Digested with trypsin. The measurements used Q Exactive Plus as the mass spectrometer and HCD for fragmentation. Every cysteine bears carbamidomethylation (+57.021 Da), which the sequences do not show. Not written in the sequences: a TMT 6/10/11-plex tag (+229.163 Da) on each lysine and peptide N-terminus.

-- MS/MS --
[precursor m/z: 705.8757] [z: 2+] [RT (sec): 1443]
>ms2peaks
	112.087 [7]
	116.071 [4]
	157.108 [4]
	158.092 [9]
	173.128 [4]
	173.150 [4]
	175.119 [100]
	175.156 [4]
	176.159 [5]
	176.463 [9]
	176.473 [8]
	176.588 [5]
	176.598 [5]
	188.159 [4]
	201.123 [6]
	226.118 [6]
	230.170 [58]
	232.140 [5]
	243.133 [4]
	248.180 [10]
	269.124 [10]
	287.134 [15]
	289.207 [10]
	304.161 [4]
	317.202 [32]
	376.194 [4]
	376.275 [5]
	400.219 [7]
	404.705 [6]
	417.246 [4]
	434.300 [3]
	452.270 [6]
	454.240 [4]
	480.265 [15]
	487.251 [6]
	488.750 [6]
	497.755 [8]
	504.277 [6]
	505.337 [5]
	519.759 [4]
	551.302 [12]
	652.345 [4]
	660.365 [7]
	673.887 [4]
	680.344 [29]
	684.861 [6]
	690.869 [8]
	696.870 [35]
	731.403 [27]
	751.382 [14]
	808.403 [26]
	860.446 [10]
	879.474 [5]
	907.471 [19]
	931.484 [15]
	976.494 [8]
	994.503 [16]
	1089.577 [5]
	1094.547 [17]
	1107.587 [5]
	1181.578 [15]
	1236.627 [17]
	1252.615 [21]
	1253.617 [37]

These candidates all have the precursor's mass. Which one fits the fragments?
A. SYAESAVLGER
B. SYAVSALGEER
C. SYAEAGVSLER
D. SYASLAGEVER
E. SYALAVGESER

Candidate C: SYAEAGVSLER.

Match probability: 0.99
Fragment ions: imm. R-NH3 = 112.087, y1-H2O = 157.108, y1-NH3 = 158.092, internal-SL-CO = 173.128, y1 = 175.119, internal-SL = 201.123, tag ion = 230.170, internal-LE = 243.133, y2-NH3 = 287.134, a1 = 289.207, y2 = 304.161, b1 = 317.202, y3-NH3 = 400.219, y3 = 417.246, a2 = 452.270, b2 = 480.265, y4-NH3 = 487.251, y4 = 504.277, b3 = 551.302, a4 = 652.345, y6 = 660.365, b4 = 680.344, prec-H2O²⁺ = 696.870, y7 = 731.403, b5 = 751.382, b6 = 808.403, y8 = 860.446, a7 = 879.474, b7 = 907.471, y9 = 931.484, b8-H2O = 976.494, b8 = 994.503, b9-H2O = 1089.577, y10 = 1094.547, b9 = 1107.587, b10 = 1236.627